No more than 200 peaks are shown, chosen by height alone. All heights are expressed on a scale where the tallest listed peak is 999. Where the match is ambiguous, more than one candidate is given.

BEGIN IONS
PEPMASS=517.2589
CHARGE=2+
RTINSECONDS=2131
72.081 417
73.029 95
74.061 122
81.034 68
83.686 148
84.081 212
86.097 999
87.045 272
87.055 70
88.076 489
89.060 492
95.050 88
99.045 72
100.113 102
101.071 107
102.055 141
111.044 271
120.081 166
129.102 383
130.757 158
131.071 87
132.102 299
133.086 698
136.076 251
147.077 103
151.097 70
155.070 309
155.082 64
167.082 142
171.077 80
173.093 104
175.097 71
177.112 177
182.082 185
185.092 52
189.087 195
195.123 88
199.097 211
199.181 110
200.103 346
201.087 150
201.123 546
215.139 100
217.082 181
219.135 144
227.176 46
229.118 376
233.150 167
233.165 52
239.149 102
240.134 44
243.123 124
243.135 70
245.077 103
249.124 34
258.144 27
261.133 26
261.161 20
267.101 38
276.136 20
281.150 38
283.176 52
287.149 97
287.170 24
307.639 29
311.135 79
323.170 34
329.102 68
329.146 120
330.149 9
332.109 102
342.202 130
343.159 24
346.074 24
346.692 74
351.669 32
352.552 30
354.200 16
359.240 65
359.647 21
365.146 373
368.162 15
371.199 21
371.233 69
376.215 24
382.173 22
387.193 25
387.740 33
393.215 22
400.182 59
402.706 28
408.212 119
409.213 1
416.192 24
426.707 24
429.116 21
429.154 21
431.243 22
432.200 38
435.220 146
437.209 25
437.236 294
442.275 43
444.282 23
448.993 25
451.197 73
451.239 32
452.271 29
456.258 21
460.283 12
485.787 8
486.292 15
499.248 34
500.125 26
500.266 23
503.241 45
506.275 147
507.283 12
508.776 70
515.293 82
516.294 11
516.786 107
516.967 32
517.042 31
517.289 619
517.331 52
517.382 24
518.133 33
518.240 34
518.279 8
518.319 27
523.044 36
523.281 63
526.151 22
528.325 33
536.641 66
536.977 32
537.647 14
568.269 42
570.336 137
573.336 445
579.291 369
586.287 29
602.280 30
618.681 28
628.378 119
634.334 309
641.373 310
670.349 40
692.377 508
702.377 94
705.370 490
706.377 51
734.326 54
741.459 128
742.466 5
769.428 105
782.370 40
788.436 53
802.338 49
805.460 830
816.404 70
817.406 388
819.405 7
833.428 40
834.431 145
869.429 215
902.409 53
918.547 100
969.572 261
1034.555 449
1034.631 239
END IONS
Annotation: y1 132.102, y3 359.240, y4 506.275, y5 634.334, y6 705.370, y7 833.428, b2 201.087, b3 329.146, b4 400.182, b7²⁺ 416.192, b8 902.409, y4-CH4SO 442.275, y5-CH4SO 570.336, y6-CH4SO 641.373, y7-CH4SO 769.428, y7-NH3 816.404, b3-H2O 311.135, b4-H2O 382.173, a1 102.055, a2 173.093, immonium L/I 86.097, immonium Q 101.071, b3 iso1 330.149, y4 iso1 507.283, y6 iso1 706.377
Best hit: [+42.0106]-SAQAQM[+15.9949]RAL
Confidence: confident
Formula: C41H72N14O15S
Monoisotopic mass: 1032.5022 Da
Error: +1.0 ppm
Explained intensity: 18%
Bonds covered: 7 of 8
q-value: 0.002
From protein: Putative RNA-binding protein Luc7-like 1 (LUC7L, Q9NQ29)
Location: 2-10
Organism: Homo sapiens
Observed mass: 1032.503 Da

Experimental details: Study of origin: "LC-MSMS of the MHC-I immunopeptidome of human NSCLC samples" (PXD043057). The sample was sourced from Homo sapiens. Experimental condition: material: lung tumor tissue; clinical group: non-small cell lung carcinoma; extract: MHC class I immunoprecipitation (W6/32), eluted peptides. Enzyme field: none; sample not digested. For these measurements the instrument was orbitrap.